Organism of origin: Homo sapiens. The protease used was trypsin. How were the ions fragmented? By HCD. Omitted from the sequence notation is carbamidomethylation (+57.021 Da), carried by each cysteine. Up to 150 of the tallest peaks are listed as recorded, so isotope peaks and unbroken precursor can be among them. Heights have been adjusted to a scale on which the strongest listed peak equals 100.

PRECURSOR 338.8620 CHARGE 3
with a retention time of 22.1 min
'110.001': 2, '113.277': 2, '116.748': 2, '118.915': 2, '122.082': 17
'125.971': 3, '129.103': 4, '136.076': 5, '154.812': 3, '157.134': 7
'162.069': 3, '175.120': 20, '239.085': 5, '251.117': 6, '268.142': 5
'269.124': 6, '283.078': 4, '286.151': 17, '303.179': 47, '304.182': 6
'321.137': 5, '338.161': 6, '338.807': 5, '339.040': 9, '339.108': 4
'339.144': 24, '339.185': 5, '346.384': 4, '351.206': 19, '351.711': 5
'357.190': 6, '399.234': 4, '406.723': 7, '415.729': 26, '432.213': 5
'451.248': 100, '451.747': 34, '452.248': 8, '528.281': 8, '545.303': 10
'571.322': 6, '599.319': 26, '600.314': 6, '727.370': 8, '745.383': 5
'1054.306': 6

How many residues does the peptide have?
A total of 8 residues.

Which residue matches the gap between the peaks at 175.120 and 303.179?
The peaks are 128.059 apart, matching glutamine (Q) with residue mass 128.059.

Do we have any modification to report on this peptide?
No modification to report.

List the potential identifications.
LAERLEQR
Match confidence: very likely
Alternative assignments: IAERIEQR [long shot]

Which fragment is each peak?
y1	175.120
y2	303.179
y4	545.303
y5^2	351.206
y6^2	415.729
y7^2	451.248
y2-NH3	286.151
y4-NH3	528.281
y6-H2O^2	406.723
a2	157.134
internal-AER	357.190
internal-ERL	399.234
y2 isotope	304.182
y5^2 isotope	351.711
y7^2 isotope	451.747
y7^2 2nd isotope	452.248

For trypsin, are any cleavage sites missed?
1 missed: after R4.